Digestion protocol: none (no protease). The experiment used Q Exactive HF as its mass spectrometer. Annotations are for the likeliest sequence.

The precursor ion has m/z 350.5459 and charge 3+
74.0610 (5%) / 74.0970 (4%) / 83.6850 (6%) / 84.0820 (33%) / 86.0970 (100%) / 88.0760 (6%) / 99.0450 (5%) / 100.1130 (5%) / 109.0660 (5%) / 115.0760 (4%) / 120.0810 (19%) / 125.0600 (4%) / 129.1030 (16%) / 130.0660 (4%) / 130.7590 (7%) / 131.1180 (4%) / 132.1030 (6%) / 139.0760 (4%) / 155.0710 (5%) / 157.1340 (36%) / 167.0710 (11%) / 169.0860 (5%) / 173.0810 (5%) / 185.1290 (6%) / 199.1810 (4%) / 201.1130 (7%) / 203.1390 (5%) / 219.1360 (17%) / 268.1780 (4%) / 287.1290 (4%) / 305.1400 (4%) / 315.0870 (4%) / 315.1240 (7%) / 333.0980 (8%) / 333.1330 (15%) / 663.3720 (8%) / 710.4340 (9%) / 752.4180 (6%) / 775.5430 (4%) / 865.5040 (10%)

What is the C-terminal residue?
Leucine or isoleucine, i.e. L/I.

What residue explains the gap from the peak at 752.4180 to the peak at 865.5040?
For a gap of 113.0860, the match is leucine or isoleucine (L/I), with residue mass 113.0841.

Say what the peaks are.
132.10 -> y1; 203.14 -> y2; 752.42 -> y6; 865.50 -> y7; 185.13 -> b2; 710.43 -> b6; 157.13 -> a2; 86.10 -> imm(L/I)

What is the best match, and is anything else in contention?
{"ALLQRQHAL": "secure, 98%"}

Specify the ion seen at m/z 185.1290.
Assignment for m/z 185.1290: b2, i.e. the first 2 residues (AL), charge 1+.